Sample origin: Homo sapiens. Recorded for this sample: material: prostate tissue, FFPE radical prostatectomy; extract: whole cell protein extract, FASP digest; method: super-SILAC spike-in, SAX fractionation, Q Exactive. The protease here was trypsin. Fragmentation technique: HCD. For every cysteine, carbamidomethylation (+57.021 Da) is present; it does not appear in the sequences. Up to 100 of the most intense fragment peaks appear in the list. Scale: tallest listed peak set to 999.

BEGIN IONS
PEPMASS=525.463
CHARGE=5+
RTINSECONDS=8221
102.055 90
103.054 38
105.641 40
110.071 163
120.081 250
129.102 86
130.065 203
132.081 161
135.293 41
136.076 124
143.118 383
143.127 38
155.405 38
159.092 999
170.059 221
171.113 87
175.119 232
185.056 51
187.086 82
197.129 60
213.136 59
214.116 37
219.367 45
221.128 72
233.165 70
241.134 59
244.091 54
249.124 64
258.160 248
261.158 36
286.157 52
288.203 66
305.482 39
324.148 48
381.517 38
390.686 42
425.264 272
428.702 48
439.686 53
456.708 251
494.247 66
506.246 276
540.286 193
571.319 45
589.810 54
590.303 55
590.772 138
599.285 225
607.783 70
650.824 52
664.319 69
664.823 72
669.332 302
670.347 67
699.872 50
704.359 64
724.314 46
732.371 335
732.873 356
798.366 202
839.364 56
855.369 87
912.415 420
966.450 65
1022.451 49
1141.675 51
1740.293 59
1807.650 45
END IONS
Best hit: GIWHN[Deamidated]DNKTFLVWVNEEDHLR
Probability: 80%
Other possibilities: GIWHNDN[Deamidated]KTFLVWVNEEDHLR [15%]
These differ only in where the modification sits.
Organism: Homo sapiens
Measured neutral mass: 2622.279 Da
Ions assigned, taking the likeliest candidate: 102.055: E immonium, 110.071: H immonium, 120.081: F immonium, 143.118: a2, 159.092: W immonium, 171.113: b2, 175.119: y1, 213.136: y3++, 214.116: internal VN, 221.128: internal TF-CO, 233.165: internal FL-CO, 244.091: internal NE, 249.124: internal TF, 258.160: internal VW-CO, 261.158: internal FL, 286.157: internal VW, 288.203: y2, 324.148: internal WH, 390.686: y6-H2O++, 425.264: y3, 456.708: y7++, 494.247: b4, 506.246: y8++, 540.286: y4, 590.772: y9-NH3++, 599.285: y9++, 607.783: b10++, 664.319: b11++, 664.823: b11++ M+1, 669.332: y5, 724.314: b6, 798.366: y6, 912.415: y7, 966.450: b8